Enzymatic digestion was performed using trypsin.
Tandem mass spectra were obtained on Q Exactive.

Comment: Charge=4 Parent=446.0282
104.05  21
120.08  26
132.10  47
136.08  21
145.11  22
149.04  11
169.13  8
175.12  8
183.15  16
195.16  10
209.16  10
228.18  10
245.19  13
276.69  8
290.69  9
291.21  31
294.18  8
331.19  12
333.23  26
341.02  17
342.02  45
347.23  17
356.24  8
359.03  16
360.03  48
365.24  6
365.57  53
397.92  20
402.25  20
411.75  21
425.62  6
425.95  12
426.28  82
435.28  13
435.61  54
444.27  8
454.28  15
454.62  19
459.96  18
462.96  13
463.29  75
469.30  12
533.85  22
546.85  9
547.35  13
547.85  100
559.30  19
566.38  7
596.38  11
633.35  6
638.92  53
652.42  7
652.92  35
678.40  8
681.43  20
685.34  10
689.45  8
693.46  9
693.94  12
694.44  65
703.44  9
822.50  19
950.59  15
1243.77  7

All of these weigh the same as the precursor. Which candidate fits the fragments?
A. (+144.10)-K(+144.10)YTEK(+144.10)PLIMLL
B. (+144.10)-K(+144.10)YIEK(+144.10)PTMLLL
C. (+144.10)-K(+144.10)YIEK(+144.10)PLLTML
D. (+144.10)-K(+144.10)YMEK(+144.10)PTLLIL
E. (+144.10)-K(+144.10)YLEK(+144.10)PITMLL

Option E.

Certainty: very high, 99%
Peak annotations: immonium M = 104.05 | y1 = 132.10 | immonium Y = 136.08 | tag ion = 145.11 | b1²⁺ = 209.16 | y2 = 245.19 | b2²⁺ = 290.69 | b3²⁺ = 347.23 | b5³⁺ = 365.57 | b6³⁺ = 397.92 | b4²⁺ = 411.75 | b7³⁺ = 435.61 | b8³⁺ = 469.30 | b5²⁺ = 547.85 | b6²⁺ = 596.38 | b7²⁺ = 652.92 | int. YLEK(+144.10) = 678.40 | b3 = 693.46 | b8-H2O²⁺ = 694.44 | b8²⁺ = 703.44 | b4 = 822.50